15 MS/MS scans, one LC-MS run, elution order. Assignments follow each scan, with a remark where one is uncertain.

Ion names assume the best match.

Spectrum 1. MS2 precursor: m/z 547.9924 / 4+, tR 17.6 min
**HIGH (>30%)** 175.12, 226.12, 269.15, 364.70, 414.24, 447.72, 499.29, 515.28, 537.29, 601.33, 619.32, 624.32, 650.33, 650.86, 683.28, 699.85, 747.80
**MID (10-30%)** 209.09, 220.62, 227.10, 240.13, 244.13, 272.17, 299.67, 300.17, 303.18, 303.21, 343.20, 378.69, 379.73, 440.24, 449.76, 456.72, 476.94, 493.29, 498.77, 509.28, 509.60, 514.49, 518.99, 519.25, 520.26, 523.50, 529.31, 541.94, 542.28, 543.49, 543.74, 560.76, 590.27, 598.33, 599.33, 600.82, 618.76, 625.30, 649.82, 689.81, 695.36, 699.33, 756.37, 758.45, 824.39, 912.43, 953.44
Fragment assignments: 175.12 y1 +R; 303.18 y2 +Q; 440.24 y3 +H; 220.62 y3^2; 537.29 y4 +P; 269.15 y4^2; 624.32 y5 +S; 695.36 y6 +A; 953.44 y8 +EE; 590.27 y10^2 +PE; 619.32 b5; 756.37 b6 +H; 378.69 b6^2; 618.76 b10^2; 683.28 b11^2 +E; 747.80 b12^2 +E; 520.26 y4-NH3; 912.43 b8-H3PO4; 456.72 b8-H3PO4^2; 523.50 precursor-H3PO4^4; 543.49 precursor-H2O^4; 543.74 precursor-NH3^4
Hits:
1. FRVSEHSS[+79.9663]PEEEASPHQR | 0.75
2. FRVSEHS[+79.9663]SPEEEASPHQR | 0.25

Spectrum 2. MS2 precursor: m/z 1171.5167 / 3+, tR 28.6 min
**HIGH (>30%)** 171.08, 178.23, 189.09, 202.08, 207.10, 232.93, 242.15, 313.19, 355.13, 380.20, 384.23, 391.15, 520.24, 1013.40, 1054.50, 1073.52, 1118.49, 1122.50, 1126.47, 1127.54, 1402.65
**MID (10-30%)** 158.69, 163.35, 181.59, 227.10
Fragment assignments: 207.10 y2 +ST; 242.15 b2 +IQ; 313.19 b3 +A; 384.23 b4 +A; 1402.65 b15; 189.09 y2-H2O; 391.15 y4-NH3
Hits:
1. IQAAAS[+79.9663]PPANATAASDTNAGDRGQTNNAASASASNST picked at isotope +1 | 0.15
2. IQAAAS[+79.9663]PPANATAASDTNAGDRGQTNNAASASASN[+0.9840]ST | 0.10

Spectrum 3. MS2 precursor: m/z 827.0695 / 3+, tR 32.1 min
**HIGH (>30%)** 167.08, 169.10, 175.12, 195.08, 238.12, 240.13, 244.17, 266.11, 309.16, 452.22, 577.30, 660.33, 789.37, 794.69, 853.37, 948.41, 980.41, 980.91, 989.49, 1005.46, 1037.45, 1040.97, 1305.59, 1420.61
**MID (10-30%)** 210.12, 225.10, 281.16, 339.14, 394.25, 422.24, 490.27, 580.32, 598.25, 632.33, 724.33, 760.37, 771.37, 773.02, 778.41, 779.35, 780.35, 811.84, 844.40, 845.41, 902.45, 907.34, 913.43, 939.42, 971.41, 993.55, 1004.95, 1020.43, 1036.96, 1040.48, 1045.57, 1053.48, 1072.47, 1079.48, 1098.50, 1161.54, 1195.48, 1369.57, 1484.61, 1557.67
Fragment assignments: 244.17 y2 +PK; 632.33 y6; 844.40 y8 +PD; 1195.48 y11 +PSS[+79.9663]; 598.25 y11^2; 225.10 b2 +HS; 339.14 b3 +N; 452.22 b4 +L; 580.32 b5 +K; 1045.57 b10; 913.43 y9-H3PO4
Hits:
1. HSNLKPAPTVPAAPSS[+79.9663]PDATSEPK | 0.60
2. HSNLKPAPTVPAAPS[+79.9663]SPDATSEPK | 0.10

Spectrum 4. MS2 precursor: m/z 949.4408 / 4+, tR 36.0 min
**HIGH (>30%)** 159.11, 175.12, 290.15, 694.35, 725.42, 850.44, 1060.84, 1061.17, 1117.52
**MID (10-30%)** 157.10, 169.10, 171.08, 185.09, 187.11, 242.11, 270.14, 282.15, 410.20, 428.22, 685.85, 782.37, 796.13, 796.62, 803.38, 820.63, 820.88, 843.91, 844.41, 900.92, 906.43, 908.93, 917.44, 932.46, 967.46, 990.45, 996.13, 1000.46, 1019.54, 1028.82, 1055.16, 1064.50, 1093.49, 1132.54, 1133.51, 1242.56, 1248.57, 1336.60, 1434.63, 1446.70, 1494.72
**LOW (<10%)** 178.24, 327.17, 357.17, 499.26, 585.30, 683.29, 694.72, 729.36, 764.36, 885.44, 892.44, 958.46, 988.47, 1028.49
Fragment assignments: 175.12 y1 +R; 290.15 y2 +D; 694.35 y13^2; 843.91 y16^2 +PSN[+0.9840]; 1093.49 y30^3; 187.11 b2 +SV; 990.45 b19^2; 685.85 y13-NH3^2; 1064.50 y20-NH3^2; 1132.54 y21-H2O^2; 169.10 b2-H2O; 270.14 b3-H2O; 357.17 b4-H2O; 428.22 b5-H2O; 499.26 b6-H2O; 159.11 a2; 242.11 internal-PSG; 327.17 internal-SAAP; 844.41 y16^2 isotope
Hits:
1. SVTSAAPPS[+79.9663]PATTHQHSLEEPSN[+0.9840]GIRESAPSGKDDR | 0.90

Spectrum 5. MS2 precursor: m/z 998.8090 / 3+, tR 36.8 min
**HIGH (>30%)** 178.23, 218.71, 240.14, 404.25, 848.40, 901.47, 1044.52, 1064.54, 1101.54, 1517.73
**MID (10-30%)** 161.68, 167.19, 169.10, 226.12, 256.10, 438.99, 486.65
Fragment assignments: 404.25 y3 +EKK; 848.40 y7; 1044.52 y9 +PV; 1101.54 y10 +G
Hits:
1. LTVENS[+79.9663]PKQETGITEGQGPVGEEEEKK picked at isotope +1 | 0.35
2. LTVENSPKQETGIT[+79.9663]EGQGPVGEEEEKK picked at isotope +1 | 0.10
3. LT[+79.9663]VENSPKQETGITEGQGPVGEEEEKK picked at isotope +1 | 0.05
4. LTVENSPKQET[+79.9663]GITEGQGPVGEEEEKK picked at isotope +1 | 0.05

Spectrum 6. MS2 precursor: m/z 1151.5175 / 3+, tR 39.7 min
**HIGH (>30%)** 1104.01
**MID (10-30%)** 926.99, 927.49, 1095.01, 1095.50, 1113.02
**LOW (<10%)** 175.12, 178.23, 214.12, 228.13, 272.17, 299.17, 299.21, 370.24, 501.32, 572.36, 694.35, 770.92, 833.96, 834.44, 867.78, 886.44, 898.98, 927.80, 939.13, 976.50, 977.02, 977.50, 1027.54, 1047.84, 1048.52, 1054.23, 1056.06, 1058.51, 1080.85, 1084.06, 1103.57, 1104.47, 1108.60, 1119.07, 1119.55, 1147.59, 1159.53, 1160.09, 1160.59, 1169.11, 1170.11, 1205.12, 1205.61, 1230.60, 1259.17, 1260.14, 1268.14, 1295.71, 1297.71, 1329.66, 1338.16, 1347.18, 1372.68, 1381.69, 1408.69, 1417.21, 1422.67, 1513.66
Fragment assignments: 175.12 y1 +R; 272.17 y2 +P; 501.32 y4 +TK; 572.36 y5 +A; 1295.71 y12; 833.96 y15^2 +QSR; 926.99 y17^2 +GE; 976.50 y18^2 +V; 1084.06 y21^2 +GGT; 214.12 b3 +VGG; 1169.11 y23-H3PO4^2; 927.49 y17^2 isotope
Hits:
1. VGGLAS[+79.9663]GTGS[+79.9663]ATS[+79.9663]GGTVGEQSRPGAQEQLATKPR | 0.25
2. VGGLAS[+79.9663]GT[+79.9663]GSATS[+79.9663]GGTVGEQSRPGAQEQLATKPR | 0.20
3. VGGLAS[+79.9663]GTGS[+79.9663]AT[+79.9663]SGGTVGEQSRPGAQEQLATKPR | 0.10
4. VGGLAS[+79.9663]GT[+79.9663]GSAT[+79.9663]SGGTVGEQSRPGAQEQLATKPR | 0.10

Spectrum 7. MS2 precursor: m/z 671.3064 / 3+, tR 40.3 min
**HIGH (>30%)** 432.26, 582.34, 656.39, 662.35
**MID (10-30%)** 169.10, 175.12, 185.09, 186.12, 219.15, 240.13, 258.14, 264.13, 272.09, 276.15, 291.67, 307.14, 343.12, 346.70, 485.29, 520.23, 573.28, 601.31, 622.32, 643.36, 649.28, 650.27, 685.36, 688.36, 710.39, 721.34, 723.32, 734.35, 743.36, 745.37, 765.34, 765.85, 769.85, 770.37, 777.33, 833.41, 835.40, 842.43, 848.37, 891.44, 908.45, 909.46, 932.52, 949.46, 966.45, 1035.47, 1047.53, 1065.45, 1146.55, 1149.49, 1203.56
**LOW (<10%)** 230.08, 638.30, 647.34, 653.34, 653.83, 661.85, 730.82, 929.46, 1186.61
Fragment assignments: 175.12 y1 +R; 520.23 y4 +GQC[+57.0215]; 649.28 y5 +E; 777.33 y6 +Q; 848.37 y7 +A; 1149.49 y10 +DSV; 835.40 y15^2; 272.09 b2 +[+27.9949]-NE; 343.12 b3 +A; 1065.45 b10; 769.85 y14-H2O^2; 240.13 internal-SVA-H2O; 258.14 internal-SVA
Hits:
1. [+27.9949]-NEAIQAAHDSVAQEGQC[+57.0215]R | 0.85

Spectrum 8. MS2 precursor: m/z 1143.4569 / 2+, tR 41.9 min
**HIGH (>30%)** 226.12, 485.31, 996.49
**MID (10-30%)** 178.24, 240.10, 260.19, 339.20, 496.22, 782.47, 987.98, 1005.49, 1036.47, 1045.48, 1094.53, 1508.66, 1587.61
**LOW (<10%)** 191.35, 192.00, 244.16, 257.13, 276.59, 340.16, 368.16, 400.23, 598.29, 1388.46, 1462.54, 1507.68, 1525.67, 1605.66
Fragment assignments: 260.19 y2 +LK; 485.31 y4 +PQ; 782.47 y7 +PTV; 400.23 b3 +KRD; 598.29 b5-H3PO4; 339.20 internal-PQL
Hits:
1. KRDS[+79.9663]ESES[+79.9663]DET[+79.9663]PTVPQLK | 0.30
2. KRDS[+79.9663]ES[+79.9663]ESDET[+79.9663]PTVPQLK | 0.25
3. KRDSES[+79.9663]ES[+79.9663]DET[+79.9663]PTVPQLK | 0.15
4. KRDS[+79.9663]ES[+79.9663]ES[+79.9663]DETPTVPQLK | 0.10

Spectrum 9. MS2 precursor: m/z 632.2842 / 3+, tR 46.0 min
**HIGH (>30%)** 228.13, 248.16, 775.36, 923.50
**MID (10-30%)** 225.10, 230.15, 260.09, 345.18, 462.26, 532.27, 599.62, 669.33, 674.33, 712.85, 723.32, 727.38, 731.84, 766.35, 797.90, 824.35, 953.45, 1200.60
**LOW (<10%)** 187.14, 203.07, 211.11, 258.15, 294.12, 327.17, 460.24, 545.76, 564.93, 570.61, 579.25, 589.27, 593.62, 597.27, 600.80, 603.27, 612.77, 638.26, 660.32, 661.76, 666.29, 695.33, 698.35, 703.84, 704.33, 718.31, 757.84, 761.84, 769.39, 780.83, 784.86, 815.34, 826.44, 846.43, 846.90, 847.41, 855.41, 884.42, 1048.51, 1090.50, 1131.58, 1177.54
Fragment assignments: 248.16 y2 +TK; 460.24 y4 +PD; 1131.58 y9; 761.84 y12^2 +SHS[+79.9663]; 846.90 y14^2 +GL; 564.93 y14^3; 603.27 y15^3 +N[+0.9840]; 203.07 b2 +SN[+0.9840]; 260.09 b3 +G; 597.27 b6 +LSH; 661.76 b11^2; 718.31 b12^2 +I; 824.35 b14^2 +PD; 230.15 y2-H2O; 345.18 y3-H2O; 1200.60 y10-H3PO4; 600.80 y10-H3PO4^2; 669.33 y11-H3PO4^2; 712.85 y12-H3PO4^2; 769.39 y13-H3PO4^2; 797.90 y14-H3PO4^2; 855.41 y15-H3PO4^2; 579.25 b6-H2O; 666.29 b7-H3PO4; 612.77 b11-H3PO4^2; 775.36 b14-H3PO4^2; 815.34 b14-H2O^2; 599.62 precursor-H3PO4^3; 225.10 internal-SH; 258.15 internal-GLS
Hits:
1. SN[+0.9840]GLSHS[+79.9663]WSERIPDTK | 0.90

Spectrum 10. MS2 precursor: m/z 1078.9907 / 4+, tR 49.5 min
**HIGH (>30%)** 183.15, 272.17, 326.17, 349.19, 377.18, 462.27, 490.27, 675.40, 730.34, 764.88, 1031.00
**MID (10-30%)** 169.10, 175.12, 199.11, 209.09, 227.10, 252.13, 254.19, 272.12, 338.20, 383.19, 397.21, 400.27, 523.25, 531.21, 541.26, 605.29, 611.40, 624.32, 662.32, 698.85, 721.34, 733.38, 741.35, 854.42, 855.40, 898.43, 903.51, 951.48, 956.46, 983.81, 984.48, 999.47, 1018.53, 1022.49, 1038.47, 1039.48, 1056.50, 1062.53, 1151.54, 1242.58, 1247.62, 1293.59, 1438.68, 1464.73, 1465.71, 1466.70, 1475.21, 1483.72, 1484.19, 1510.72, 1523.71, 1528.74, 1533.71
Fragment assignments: 175.12 y1 +R; 272.17 y2 +P; 400.27 y3 +K; 675.40 y5 +M[+15.9949]K; 338.20 y5^2; 903.51 y7 +LD; 1018.53 y8 +D; 624.32 y10^2 +TQ; 227.10 b2 +EP; 1242.58 b24^2; 611.40 y5-CH4SO; 1528.74 y13-H3PO4; 764.88 y13-H3PO4^2; 209.09 b2-H2O; 377.18 b4-H2O; 490.27 b5-H2O; 605.29 b6-NH3; 662.32 b7-NH3; 199.11 a2; 272.12 internal-AAE
Hits:
1. EPAPLNGS[+79.9663]AAELPATKEENQTGPTTTPS[+79.9663]DTQDLDM[+15.9949]KKPR picked at isotope +1 | 0.30
2. EPAPLNGSAAELPATKEENQTGPTTT[+79.9663]PS[+79.9663]DTQDLDM[+15.9949]KKPR picked at isotope +1 | 0.20
3. EPAPLNGSAAELPATKEENQT[+79.9663]GPTTTPS[+79.9663]DTQDLDM[+15.9949]KKPR picked at isotope +1 | 0.10
4. EPAPLNGSAAELPAT[+79.9663]KEENQTGPTTTPS[+79.9663]DTQDLDM[+15.9949]KKPR picked at isotope +1 | 0.10

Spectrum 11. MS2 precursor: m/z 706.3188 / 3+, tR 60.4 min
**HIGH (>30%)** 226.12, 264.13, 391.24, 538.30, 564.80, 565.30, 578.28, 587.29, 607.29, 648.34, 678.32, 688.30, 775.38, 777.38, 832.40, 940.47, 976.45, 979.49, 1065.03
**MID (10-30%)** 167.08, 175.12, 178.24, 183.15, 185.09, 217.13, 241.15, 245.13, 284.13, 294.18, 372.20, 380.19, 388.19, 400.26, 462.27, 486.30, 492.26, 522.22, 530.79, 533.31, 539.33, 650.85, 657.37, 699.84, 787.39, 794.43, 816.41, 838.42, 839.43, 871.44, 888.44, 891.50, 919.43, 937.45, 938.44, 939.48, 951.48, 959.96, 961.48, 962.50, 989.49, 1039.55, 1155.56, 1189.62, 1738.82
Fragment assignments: 175.12 y1 +R; 492.26 y4 +SVM; 607.29 y5 +D; 678.32 y6 +A; 775.38 y7 +P; 388.19 y7^2; 832.40 y8 +G; 919.43 y9 +S; 976.45 y10 +G; 937.45 y21-H3PO4^2; 538.30 b7-H2O; 226.12 internal-GPA; 284.13 internal-PAD
Hits:
1. SGLGLGAASAS[+79.9663]TSGSGPADSVMR picked at isotope +1 | 0.30
2. SGLGLGAASASTS[+79.9663]GSGPADSVMR picked at isotope +1 | 0.15
3. SGLGLGAAS[+79.9663]ASTSGSGPADSVMR picked at isotope +1 | 0.15
4. S[+79.9663]GLGLGAASASTSGSGPADSVMR picked at isotope +1 | 0.15

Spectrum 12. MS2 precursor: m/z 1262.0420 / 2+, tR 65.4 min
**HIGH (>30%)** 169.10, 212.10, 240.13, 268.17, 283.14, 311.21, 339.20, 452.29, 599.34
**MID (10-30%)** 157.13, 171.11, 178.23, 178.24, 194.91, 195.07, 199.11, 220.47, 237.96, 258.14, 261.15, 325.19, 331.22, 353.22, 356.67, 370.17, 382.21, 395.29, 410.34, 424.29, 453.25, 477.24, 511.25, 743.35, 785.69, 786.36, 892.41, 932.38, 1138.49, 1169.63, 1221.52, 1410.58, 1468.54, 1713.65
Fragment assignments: no assignments
Hits: no confident match

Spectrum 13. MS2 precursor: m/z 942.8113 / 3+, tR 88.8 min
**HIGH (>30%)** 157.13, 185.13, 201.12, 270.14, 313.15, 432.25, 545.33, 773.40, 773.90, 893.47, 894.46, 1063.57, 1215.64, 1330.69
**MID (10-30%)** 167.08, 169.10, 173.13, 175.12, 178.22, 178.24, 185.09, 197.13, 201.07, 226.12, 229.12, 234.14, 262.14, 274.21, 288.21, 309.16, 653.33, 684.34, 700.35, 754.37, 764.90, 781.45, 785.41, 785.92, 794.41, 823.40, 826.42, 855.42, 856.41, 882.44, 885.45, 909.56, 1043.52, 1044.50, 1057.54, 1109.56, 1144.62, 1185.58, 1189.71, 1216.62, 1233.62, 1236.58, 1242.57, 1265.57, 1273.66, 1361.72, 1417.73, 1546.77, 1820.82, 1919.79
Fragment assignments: 234.14 y2 +SK; 754.37 y7; 855.42 y8 +T; 185.13 b2 +AL; 909.56 b8; 1215.64 y23-H3PO4^2; 157.13 a2
Hits:
1. ALLDVLQRPLS[+79.9663]PGNSESLTATANYSK picked at isotope +1 | 0.40
2. ALLDVLQRPLSPGNSES[+79.9663]LTATANYSK picked at isotope +1 | 0.15

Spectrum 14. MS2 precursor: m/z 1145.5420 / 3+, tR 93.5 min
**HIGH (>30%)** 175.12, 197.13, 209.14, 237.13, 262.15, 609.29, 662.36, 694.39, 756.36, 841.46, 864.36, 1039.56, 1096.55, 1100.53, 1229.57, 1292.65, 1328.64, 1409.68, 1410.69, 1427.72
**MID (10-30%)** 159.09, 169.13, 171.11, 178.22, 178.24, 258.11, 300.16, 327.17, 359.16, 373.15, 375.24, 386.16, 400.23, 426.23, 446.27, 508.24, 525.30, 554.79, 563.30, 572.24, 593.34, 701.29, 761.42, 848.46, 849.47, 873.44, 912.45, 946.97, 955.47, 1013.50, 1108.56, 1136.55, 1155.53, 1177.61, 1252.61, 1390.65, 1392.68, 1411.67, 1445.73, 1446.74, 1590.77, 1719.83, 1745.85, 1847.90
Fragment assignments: 175.12 y1 +R; 262.15 y2 +S; 375.24 y3 +L; 446.27 y4 +A; 593.34 y5 +F; 694.39 y6 +T; 841.46 y7 +F; 1039.56 y9 +PT; 1390.65 y12 +PSS[+79.9663]; 237.13 b2 +HV; 563.30 b6; 662.36 b7 +V; 848.46 b9 +VS; 1409.68 b15; 554.79 y10-H3PO4^2; 209.14 a2; 327.17 internal-PASA; 426.23 internal-PASAV; 525.30 internal-PASAVV; 849.47 b9 isotope; 1410.69 b15 isotope
Hits:
1. HVPASAVVSSAMNSAPVLGTS[+79.9663]PSS[+79.9663]PTFTFALSR picked at isotope +1 | 0.60
2. HVPASAVVSSAMNSAPVLGT[+79.9663]SPSS[+79.9663]PTFTFALSR picked at isotope +1 | 0.10
3. HVPASAVVSS[+79.9663]AMNSAPVLGTSPSS[+79.9663]PTFTFALSR picked at isotope +1 | 0.10

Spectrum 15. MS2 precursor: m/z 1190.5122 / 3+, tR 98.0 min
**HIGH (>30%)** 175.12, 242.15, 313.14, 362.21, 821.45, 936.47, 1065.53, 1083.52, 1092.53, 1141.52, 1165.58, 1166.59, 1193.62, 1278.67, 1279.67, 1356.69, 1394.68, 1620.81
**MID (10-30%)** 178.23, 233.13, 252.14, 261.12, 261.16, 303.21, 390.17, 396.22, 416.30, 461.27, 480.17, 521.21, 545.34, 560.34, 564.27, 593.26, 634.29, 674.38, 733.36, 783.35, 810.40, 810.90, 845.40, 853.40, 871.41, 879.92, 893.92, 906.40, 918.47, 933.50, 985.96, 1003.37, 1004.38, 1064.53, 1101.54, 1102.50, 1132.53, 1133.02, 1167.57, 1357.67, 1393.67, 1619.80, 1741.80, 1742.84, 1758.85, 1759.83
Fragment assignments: 261.16 y2 +NK; 362.21 y3 +T; 461.27 y4 +V; 560.34 y5 +V; 933.50 y8 +EML; 1193.62 y10 +PY; 1356.69 y11 +Y; 242.15 b2 +LQ
Hits:
1. LQSTEFS[+79.9663]PS[+79.9663]GSEAGS[+79.9663]PGLQIYPYEMLVVTNK | 0.15
2. LQS[+79.9663]TEFS[+79.9663]PSGSEAGS[+79.9663]PGLQIYPYEMLVVTNK | 0.15
3. LQSTEFS[+79.9663]PSGS[+79.9663]EAGS[+79.9663]PGLQIYPYEMLVVTNK | 0.15
4. LQST[+79.9663]EFS[+79.9663]PSGSEAGS[+79.9663]PGLQIYPYEMLVVTNK | 0.10

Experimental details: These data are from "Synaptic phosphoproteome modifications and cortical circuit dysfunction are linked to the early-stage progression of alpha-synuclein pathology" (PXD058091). The sample was taken from Mus musculus. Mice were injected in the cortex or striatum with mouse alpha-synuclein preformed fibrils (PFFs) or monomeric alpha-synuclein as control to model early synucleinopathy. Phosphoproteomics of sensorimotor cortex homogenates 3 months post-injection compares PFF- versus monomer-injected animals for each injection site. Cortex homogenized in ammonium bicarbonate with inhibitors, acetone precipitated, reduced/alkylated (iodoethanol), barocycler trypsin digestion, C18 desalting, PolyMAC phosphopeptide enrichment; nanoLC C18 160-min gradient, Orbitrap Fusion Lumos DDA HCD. The sample: strain: C57; material: sensorimotor cortex homogenate; treatment: monomeric alpha-synuclein (control); time: 3 months post-injection; extract: phosphopeptide enrichment (PolyMAC). The peptides come from proteins digested with trypsin. Data were collected with HCD fragmentation on Orbitrap Fusion Lumos.